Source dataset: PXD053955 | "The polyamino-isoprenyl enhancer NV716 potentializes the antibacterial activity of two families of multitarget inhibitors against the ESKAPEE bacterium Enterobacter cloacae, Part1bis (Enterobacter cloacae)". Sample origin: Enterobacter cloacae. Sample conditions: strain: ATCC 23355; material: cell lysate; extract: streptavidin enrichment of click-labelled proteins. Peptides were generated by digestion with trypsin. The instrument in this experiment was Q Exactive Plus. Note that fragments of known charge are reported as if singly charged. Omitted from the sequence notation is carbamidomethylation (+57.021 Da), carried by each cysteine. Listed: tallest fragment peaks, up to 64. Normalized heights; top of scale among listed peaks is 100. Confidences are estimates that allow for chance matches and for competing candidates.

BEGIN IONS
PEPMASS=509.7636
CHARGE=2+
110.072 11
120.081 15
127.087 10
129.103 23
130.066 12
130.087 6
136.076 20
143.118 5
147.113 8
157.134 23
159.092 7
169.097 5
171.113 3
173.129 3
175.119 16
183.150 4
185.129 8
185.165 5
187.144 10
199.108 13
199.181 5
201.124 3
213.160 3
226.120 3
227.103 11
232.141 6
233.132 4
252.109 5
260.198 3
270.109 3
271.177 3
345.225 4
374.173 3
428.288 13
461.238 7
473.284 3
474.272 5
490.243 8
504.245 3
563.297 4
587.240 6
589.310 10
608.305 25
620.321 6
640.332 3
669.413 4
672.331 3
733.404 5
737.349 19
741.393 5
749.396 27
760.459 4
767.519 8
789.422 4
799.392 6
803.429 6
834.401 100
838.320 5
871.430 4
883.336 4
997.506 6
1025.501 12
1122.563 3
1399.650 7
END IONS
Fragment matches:
m/z 147.113: y1 +K
m/z 461.238: y4 +AQD
m/z 608.305: y5 +F
m/z 737.349: y6 +E
m/z 834.401: y7 +P
m/z 185.129: b2 +AL
m/z 129.103: y1-18
m/z 130.087: y1-17
m/z 157.134: a2
m/z 374.173: int(PEF)
m/z 120.081: imm. F
Rank 1: ALPEFAQDK
Confidence in the match: very strong, 99%
Chemical formula: C46H71N11O15
Error: -0.5 ppm
Explained intensity: 40%
Order not fixed by the main ion series: A1-L2, A6-D8